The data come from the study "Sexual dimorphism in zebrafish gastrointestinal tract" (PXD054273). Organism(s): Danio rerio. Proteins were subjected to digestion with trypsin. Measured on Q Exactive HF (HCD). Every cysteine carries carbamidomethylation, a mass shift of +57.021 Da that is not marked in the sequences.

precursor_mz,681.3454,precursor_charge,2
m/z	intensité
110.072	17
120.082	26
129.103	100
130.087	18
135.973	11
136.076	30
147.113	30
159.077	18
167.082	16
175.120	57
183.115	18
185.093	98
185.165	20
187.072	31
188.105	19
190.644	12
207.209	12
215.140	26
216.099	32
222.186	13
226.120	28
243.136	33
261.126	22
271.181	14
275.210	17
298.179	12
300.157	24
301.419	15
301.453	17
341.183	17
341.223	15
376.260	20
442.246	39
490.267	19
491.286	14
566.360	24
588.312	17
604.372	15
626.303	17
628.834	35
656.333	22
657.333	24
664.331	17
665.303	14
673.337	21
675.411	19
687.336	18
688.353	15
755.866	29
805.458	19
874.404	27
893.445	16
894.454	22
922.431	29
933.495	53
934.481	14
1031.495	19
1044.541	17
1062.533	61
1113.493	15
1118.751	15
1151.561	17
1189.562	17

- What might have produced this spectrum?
  DAIEQ[Deamidated]EAIDTKK, confident, 98%

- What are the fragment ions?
  129.103 → y1-H2O
130.087 → y1-NH3
147.113 → y1
159.077 → a2
187.072 → b2
275.210 → y2
300.157 → b3
376.260 → y3
491.286 → y4
588.312 → y10^2
604.372 → y5
675.411 → y6
933.495 → y8
1044.541 → y9-H2O
1062.533 → y9